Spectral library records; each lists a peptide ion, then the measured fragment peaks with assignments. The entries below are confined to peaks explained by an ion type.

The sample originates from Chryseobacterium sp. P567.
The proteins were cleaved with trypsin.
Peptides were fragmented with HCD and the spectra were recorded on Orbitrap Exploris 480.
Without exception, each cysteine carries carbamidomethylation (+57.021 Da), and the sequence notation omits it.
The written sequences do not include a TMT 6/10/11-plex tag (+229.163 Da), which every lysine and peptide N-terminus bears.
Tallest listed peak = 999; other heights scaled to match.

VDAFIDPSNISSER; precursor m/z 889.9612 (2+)
158.092; 66 "y1-NH3"
175.119; 517 "y1"
230.170; 774 "intact tag"
281.124; 56 "int PSN-H2O"
299.135; 116 "int PSN"
301.244; 334 "a1"
329.238; 420 "b1"
391.193; 61 "y3"
412.220; 70 "int PSNI"
444.265; 999 "b2"
461.198; 89 "y4-NH3"
478.226; 71 "y4"
487.308; 99 "a3"
515.302; 421 "b3"
634.374; 201 "a4"
662.370; 608 "b4"
688.323; 62 "y6-NH3"
747.459; 60 "a5"
775.454; 349 "b5"
871.425; 251 "y8-H2O"
872.406; 164 "y8-NH3"
880.952; 176 "prec-H2O++"
1004.463; 184 "y9"
1117.546; 132 "y10"
1188.609; 129 "b9"
1264.618; 129 "y11"
1335.652; 377 "y12"
1450.681; 267 "y13"
ID confidence: confident, 99%

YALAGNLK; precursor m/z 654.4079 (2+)
230.170; 999 "intact tag"
365.238; 257 "a1"
376.275; 377 "y1"
393.233; 489 "b1"
436.275; 110 "a2"
464.270; 612 "b2"
489.359; 174 "y2"
549.358; 95 "a3"
577.354; 504 "b3"
603.402; 94 "y3"
620.395; 32 "a4"
645.402; 50 "prec-H2O++"
645.895; 135 "prec-NH3++"
648.391; 325 "b4"
660.423; 469 "y4"
705.412; 131 "b5"
731.460; 523 "y5"
791.461; 59 "a6"
819.454; 287 "b6"
844.543; 335 "y6"
904.547; 45 "a7"
915.580; 465 "y7"
932.538; 155 "b7"
ID confidence: confident, 99%

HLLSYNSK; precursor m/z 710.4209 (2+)
110.071; 55 "H immonium"
136.075; 51 "Y immonium"
230.170; 999 "intact tag"
339.234; 159 "a1"
367.229; 585 "b1"
376.276; 237 "y1"
452.317; 67 "a2"
463.307; 134 "y2"
480.313; 418 "b2"
577.349; 190 "y3"
593.396; 257 "b3"
680.429; 127 "b4"
701.416; 127 "prec-H2O++"
701.910; 139 "prec-NH3++"
740.413; 160 "y4"
827.444; 431 "y5"
940.528; 430 "y6"
957.537; 86 "b6"
1053.613; 326 "y7"
ID confidence: confident, 99%